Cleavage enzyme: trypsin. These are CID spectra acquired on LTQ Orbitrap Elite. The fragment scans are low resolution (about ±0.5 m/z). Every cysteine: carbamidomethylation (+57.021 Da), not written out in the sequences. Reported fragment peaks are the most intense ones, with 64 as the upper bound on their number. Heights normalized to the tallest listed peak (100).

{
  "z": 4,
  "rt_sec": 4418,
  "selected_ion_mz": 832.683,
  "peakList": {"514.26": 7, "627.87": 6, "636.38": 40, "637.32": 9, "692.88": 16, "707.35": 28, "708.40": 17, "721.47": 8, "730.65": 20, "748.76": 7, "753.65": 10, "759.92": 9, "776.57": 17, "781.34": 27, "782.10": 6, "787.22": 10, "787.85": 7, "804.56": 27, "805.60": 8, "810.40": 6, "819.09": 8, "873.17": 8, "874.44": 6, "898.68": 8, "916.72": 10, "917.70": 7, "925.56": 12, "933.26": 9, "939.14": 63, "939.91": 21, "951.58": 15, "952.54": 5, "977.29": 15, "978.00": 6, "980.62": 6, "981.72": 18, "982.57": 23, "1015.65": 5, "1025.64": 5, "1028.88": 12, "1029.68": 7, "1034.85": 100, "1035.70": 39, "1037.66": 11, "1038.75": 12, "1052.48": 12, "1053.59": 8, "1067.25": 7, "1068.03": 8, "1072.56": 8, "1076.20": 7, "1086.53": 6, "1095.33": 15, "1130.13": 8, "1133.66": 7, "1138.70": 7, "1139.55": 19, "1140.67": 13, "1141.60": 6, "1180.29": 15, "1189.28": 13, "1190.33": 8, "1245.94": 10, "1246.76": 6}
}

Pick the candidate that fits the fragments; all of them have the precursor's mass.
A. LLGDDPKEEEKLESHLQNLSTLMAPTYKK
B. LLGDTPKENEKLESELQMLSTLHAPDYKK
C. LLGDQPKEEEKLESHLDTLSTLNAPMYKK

Answer: A
Matched b and y ion counts: 28 for A, 12 for B and 8 for C.

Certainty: confident
Marked peaks:
y27+++	1034.85
y24+++	939.14
y5	636.38
y6	707.35
y14++	804.56
b19+++	730.65
y10	1139.55
b17++	981.72
b18+++	692.88
b21-H2O++	1180.29
y25+++	977.29
y8	951.58
b19++	1095.33
y10 iso1	1140.67
b21++	1189.28
b18++	1038.75
y9	1052.48
y18++	1037.66
b22++	1245.94
y16++	916.72
y5 iso1	637.32
y15++	873.17
y9 iso1	1053.59
b5	514.26
b20++	1138.70
b11++	627.87
y8 iso1	952.54